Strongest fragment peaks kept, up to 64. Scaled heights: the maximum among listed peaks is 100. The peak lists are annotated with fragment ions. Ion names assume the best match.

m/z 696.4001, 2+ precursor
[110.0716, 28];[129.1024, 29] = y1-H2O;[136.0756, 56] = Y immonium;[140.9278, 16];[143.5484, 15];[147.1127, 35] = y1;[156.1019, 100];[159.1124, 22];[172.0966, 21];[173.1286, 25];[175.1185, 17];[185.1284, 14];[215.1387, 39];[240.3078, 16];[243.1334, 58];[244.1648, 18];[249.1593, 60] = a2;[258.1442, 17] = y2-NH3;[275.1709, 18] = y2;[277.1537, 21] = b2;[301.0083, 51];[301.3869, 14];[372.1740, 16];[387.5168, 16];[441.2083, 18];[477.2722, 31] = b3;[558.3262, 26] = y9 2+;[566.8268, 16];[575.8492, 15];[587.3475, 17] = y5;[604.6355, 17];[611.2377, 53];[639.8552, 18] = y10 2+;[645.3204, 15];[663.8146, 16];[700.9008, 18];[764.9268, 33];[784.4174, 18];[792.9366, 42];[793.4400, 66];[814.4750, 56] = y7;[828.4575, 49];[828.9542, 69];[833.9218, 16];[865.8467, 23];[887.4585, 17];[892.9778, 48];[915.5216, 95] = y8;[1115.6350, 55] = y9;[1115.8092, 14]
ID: IYK[Lactyl]TVQQAIQK
Probability: 0.90
Molecular formula: C63H106N16O19 | Error: +2.6 ppm | Explained intensity: 34% | Cleavages seen: 7 of 10 | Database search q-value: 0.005 | Neutral mass: 1390.786 Da | Residues the ladder does not order: V5-Q6, Q7-I9

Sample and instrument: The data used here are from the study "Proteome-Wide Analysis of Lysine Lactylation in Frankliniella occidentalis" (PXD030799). The biological material was derived from Frankliniella sp. BIOUG14947-G11. Sample details: material: whole insect; extract: anti-lactyllysine immunoaffinity enrichment. The proteins were cleaved with trypsin. How were the spectra acquired? On Q Exactive HF, using HCD.